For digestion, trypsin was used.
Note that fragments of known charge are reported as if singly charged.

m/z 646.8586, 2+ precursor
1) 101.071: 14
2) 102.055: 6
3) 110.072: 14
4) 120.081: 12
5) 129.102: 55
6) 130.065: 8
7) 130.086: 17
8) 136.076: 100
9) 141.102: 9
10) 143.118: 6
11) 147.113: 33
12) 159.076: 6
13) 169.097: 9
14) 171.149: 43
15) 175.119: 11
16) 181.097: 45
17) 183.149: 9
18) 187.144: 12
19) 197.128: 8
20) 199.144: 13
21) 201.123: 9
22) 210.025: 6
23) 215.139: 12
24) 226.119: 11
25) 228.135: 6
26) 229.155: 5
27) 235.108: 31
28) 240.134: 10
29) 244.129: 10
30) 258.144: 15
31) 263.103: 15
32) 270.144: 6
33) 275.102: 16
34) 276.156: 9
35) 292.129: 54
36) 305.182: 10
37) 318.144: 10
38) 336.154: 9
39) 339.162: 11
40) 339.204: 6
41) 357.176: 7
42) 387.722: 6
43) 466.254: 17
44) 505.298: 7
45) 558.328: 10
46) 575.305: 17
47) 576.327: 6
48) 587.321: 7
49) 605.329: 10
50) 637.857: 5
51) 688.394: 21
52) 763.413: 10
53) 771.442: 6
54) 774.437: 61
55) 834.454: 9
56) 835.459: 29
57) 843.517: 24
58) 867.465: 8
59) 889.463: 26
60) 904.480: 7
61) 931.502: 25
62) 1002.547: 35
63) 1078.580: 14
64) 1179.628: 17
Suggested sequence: LTDKFIGEIEK
Certainty: 0.99
Close rivals: none
Precursor mass error: +0.2 ppm | Intensity explained: 29% | Cleavages seen: 8 of 10 | Observed mass: 1291.703 Da
Peak identities: 129.102 is y1-H2O, 147.113 is y1, 835.459 is y7, 688.394 is y6, 130.086 is y1-NH3, 1179.628 is y10, 575.305 is y5, 258.144 is y2-H2O, 1078.580 is y9, 120.081 is immonium F, 187.144 is a2, 215.139 is b2, 605.329 is b5, 276.156 is y2, 197.128 is b2-H2O, 904.480 is b8, 587.321 is b5-H2O, 102.055 is immonium E, 637.857 is prec-H2O++